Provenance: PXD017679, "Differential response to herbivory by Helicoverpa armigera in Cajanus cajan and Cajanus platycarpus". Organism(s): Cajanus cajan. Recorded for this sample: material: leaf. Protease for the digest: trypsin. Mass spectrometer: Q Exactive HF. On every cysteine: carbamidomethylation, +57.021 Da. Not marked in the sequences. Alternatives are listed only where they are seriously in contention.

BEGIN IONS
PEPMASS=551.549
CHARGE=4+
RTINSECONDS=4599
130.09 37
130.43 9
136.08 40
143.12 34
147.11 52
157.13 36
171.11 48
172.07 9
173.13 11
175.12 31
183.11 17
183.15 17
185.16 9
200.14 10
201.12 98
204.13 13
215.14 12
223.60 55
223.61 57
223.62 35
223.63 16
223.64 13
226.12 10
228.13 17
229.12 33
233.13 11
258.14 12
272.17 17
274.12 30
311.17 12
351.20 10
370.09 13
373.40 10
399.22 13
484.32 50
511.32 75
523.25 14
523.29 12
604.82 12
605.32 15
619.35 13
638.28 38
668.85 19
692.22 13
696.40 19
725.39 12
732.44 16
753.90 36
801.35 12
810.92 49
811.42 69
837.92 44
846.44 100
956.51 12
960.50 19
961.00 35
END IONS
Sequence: VAIDIANGLQYIHEHTRPR (0.99)
Modifications: none | Calculated mass: 2202.1658 Da | Intensity explained: 37% | Cleavages seen: 12 of 18 | Order not shown by the fragments: V1-A2, I12-R17
Peak assignments: 175.12 [y1] | 272.17 [y2] | 523.29 [y8++] | 604.82 [y9++] | 668.85 [y10++] | 725.39 [y11++] | 753.90 [y12++] | 810.92 [y13++] | 846.44 [y14++] | 960.50 [y16++] | 171.11 [b2] | 399.22 [b4] | 143.12 [a2] | 136.08 [Imm-Y] | 605.32 [y9++ 13C] | 811.42 [y13++ 13C] | 961.00 [y16++ 13C]